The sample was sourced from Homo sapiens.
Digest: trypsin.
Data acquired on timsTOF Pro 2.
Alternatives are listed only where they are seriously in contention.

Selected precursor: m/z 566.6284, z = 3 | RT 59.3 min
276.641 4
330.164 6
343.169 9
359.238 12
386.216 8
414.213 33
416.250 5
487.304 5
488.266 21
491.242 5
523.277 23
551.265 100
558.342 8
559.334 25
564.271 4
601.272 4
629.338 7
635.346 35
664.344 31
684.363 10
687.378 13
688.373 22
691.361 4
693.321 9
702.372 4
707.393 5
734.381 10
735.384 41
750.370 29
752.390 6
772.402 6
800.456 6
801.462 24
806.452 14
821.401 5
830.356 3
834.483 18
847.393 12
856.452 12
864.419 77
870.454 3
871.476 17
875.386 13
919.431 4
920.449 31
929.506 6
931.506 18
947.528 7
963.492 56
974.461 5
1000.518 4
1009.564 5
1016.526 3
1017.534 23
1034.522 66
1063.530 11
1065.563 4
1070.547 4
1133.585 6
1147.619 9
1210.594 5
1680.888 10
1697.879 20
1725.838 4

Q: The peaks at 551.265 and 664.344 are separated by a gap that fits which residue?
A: Gap: 113.079 | Match: leucine or isoleucine (L/I) | Residue mass: 113.084

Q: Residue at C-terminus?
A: Arginine [R].

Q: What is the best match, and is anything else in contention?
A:
#1 RGEAHLAVNDFELAR | confident, 99%

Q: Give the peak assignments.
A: y3 (359.238), y5 (635.346), y6 (750.370), y7 (864.419), y8 (963.492), y9 (1034.522), y10 (1147.619), b3 (343.169), b4 (414.213), b5 (551.265), b6 (664.344), b7 (735.384), b10 (1063.530), b11 (1210.594), y7-NH3 (847.393), y9-H2O (1016.526), a7 (707.393)
Likely also present: LSELEAALQR, charge 2, m/z 565.31; its peaks: b3 (330.164), y6 (687.378), y7 (800.456), y8 (929.506)